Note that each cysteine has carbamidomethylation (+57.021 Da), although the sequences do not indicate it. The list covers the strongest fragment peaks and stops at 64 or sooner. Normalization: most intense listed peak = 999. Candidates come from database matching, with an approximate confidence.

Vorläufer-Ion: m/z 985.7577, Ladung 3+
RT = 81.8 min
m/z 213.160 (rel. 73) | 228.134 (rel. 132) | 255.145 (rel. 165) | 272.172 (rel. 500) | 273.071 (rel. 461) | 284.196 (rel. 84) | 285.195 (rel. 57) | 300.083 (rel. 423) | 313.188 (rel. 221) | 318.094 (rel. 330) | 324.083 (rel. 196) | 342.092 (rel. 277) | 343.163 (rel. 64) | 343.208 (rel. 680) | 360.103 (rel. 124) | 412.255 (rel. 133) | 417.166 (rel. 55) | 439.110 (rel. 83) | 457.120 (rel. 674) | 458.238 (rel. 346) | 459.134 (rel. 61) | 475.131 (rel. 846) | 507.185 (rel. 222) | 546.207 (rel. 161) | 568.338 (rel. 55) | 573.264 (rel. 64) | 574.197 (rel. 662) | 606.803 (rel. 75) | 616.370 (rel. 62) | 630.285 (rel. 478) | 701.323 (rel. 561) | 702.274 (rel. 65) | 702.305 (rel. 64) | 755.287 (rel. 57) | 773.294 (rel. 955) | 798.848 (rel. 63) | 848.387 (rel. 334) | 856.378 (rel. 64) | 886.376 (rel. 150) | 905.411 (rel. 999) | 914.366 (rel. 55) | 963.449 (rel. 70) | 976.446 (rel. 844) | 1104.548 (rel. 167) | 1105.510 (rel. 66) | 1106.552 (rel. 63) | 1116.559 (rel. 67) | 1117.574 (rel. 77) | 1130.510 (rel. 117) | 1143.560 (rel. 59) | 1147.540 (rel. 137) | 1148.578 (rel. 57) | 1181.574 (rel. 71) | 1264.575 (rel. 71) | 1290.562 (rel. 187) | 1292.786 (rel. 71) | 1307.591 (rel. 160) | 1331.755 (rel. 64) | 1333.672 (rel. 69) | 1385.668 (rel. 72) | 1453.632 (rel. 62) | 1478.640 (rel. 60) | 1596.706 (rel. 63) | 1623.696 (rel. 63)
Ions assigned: 272.172 y2 +PR, 343.208 y3 +A, 458.238 y4 +D, 573.264 y5 +D, 630.285 y6 +G, 701.323 y7 +A, 848.387 y8 +F, 905.411 y9 +G, 976.446 y10 +A, 1104.548 y11 +K, 1264.575 y12 +C, 255.145 y2-NH3, 284.196 internal-ALV, 342.092 internal-DDE-H2O, 360.103 internal-DDE
Ranked matches:
* (ac)-CDDEVAALVVDNGSGM(ox)CKAGFAGDDAPR 90%
PTMs: acetylation on the N-terminus and oxidation on M16
Chemical formula: C119H187N35O47S3
Error: +1.1 ppm
Matched intensity: 41%
Cleavages seen: 11 of 27
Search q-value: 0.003
Protein match: Actin (DPMN_146333, A0A9D4F5N1)
Protein positions: 2-29
Organism: Dreissena polymorpha
Neutral mass: 2954.251 Da
Order taken from the database: C1-M16, P27-R28

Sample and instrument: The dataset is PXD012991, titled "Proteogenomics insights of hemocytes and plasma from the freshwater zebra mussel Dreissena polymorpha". Taxonomy: Dreissena polymorpha. The protein sample was treated with trypsin for digestion. Data acquired on Q Exactive.